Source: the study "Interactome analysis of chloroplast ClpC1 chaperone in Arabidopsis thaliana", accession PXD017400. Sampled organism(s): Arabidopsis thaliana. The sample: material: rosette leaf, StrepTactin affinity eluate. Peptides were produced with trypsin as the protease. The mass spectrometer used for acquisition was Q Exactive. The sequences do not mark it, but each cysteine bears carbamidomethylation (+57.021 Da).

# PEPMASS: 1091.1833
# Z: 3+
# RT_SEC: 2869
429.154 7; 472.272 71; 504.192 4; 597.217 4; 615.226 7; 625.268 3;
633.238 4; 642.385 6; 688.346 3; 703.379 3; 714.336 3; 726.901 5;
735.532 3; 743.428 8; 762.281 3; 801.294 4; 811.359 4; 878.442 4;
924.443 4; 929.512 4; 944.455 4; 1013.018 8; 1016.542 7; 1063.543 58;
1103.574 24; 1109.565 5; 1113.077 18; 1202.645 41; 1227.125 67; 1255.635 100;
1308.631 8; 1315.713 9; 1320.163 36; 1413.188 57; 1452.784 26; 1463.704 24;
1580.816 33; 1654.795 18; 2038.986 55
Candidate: ESETGEEGPMVTESDIQHIVSSWTGIPVEK (prob. 99%)
Monoisotopic mass: 3270.5238 Da
Bonds covered: 18 of 29
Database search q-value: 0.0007
Protein match: Chaperone protein ClpC1, chloroplastic (CLPC1, Q9FI56)
Taxon: Arabidopsis thaliana
Observed mass: 3270.528 Da
Cleavage: one end was not made by the enzyme
Fragment ions: 472.272 -> y4; 642.385 -> y6; 743.428 -> y7; 929.512 -> y8; 1016.542 -> y9; 1103.574 -> y10; 1202.645 -> y11; 1315.713 -> y12; 1452.784 -> y13; 726.901 -> y13(2+); 1013.018 -> y18(2+); 1063.543 -> y19(2+); 1113.077 -> y20(2+); 1227.125 -> y22(2+); 1255.635 -> y23(2+); 1320.163 -> y24(2+); 1413.188 -> y26(2+); 1463.704 -> y27(2+); 504.192 -> b5; 633.238 -> b6; 762.281 -> b7; 615.226 -> b6-18; 801.294 -> b8-18